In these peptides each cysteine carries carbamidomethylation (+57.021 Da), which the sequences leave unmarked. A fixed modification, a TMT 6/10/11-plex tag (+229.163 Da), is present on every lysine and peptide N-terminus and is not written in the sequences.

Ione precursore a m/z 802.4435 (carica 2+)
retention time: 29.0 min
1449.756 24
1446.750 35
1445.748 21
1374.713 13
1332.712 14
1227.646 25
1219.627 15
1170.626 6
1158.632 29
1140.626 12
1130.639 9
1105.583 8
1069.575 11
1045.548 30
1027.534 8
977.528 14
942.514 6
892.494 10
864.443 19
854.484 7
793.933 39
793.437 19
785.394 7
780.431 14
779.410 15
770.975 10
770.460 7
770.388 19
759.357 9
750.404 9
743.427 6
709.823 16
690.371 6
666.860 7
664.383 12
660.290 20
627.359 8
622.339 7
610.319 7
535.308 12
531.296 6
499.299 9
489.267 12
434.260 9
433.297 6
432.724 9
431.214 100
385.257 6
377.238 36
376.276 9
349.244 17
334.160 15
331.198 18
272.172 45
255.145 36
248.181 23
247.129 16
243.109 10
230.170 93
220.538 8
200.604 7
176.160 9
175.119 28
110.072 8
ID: FGTSQNIQNIPR 0.99
Modifications: only the fixed ones
Precursor mass error: +2.7 ppm
Backbone bonds with an ion: 11 of 11
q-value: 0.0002
From protein: Glycosyltransferase (E8L03_13080, A0ABX6NGP6)
Location: 224-235
Stretches of unproven order: none
Explained peaks: 175.119: y1, 230.170: tag ion, 255.145: y2-17, 272.172: y2, 349.244: a1, 377.238: b1, 385.257: y3, 434.260: b2, 499.299: y4, 535.308: b3, 622.339: b4, 627.359: y5, 750.404: b5, 793.437: parent-18(2+), 793.933: parent-17(2+), 854.484: y7, 864.443: b6, 977.528: b7, 1069.575: y9, 1105.583: b8, 1170.626: y10, 1219.627: b9, 1227.646: y11, 1332.712: b10

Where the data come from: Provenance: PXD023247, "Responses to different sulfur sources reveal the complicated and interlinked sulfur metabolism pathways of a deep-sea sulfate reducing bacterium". The sample originates from Oceanidesulfovibrio marinus. The sample: run type: fraction series; strain: CS1; material: cells. The peptides result from digestion with trypsin. Instrument used: Q Exactive Plus. Fragmentation used: HCD.